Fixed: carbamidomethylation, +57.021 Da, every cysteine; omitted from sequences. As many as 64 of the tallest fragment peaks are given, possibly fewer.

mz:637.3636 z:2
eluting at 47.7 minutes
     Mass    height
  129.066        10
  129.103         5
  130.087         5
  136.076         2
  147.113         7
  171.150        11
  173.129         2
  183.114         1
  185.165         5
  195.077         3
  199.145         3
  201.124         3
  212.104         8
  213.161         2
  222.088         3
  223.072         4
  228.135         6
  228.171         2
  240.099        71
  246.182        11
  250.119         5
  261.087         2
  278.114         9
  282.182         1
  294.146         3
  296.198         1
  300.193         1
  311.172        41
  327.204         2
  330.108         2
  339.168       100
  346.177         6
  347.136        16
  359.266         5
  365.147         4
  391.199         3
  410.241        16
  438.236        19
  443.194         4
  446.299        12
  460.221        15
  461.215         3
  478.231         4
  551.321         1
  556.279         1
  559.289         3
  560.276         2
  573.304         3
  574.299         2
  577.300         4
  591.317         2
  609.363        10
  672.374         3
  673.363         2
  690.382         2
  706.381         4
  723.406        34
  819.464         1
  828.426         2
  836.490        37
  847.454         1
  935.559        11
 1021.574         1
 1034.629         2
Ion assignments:
147.113	y1
246.182	y2
359.266	y3
446.299	y4
609.363	y5
723.406	y6
836.490	y7
935.559	y8
1034.629	y9
240.099	b2
339.168	b3
438.236	b4
551.321	b5
828.426	b7
129.103	y1-H2O
130.087	y1-NH3
228.171	y2-H2O
706.381	y6-NH3
819.464	y7-NH3
222.088	b2-H2O
223.072	b2-NH3
212.104	a2
311.172	a3
410.241	a4
171.150	int. VV-CO
173.129	int. SI-CO
183.114	int. SI-H2O
185.165	int. VI-CO
199.145	int. VV
201.124	int. SI
213.161	int. VI
228.135	int. QV
250.119	int. NY-CO
278.114	int. NY
282.182	int. SIV-H2O
300.193	int. SIV
327.204	int. QVV
347.136	int. NYS-H2O
365.147	int. NYS
391.199	int. INY
478.231	int. INYS
136.076	immonium Y
Likeliest peptide: (-17.03)-QQVVINYSIVK - 0.99
Mods: cyclisation to pyroglutamate on the N-terminus
Monoisotopic mass: 1272.7078 Da
Cleavages seen: 9 of 10
Protein: Ena/VASP-like protein (EVL, Q9UI08)
Taxon: Homo sapiens
Neutral mass: 1272.713 Da
Order taken from the database: Q1-Q2

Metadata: Species of origin: Homo sapiens. Precursor fragmentation: HCD.